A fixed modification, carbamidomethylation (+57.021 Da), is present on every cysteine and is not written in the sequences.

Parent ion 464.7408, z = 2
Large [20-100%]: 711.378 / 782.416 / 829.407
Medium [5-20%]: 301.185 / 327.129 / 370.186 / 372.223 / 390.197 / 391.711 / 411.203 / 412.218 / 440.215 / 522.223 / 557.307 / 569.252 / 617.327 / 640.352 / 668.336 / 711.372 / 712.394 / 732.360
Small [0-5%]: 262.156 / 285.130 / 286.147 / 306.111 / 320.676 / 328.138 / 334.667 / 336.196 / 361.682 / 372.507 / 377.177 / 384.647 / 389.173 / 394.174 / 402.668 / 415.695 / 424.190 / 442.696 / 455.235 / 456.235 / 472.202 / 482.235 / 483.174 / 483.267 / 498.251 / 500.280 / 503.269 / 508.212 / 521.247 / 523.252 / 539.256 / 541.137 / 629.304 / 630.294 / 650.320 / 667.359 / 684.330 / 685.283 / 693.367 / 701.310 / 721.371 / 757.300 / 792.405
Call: VPDNIENK
Conf.: 99%
Modified residues: none; Matched intensity: 26%; Bond coverage: 5 of 7; From protein: Lysine--tRNA ligase (lysS, B8GXH3); Order not shown by the fragments: N4-I5, N7-K8
Fragment matches: 390.197 (y3) | 617.327 (y5) | 732.360 (y6) | 829.407 (y7) | 668.336 (b6) | 650.320 (b6-H2O) | 456.235 (p-NH3²⁺) | 327.129 (int(PDN)) | 440.215 (int(PDNI)) | 472.202 (int(DNIE))

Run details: The sample was sourced from Caulobacter vibrioides NA1000. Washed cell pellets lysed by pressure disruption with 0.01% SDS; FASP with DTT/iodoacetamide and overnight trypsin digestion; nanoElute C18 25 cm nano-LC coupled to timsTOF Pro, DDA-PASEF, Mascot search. The sample: strain: NA1000; material: whole cells. The proteins underwent trypsin digestion. The peptides were measured on timsTOF Pro.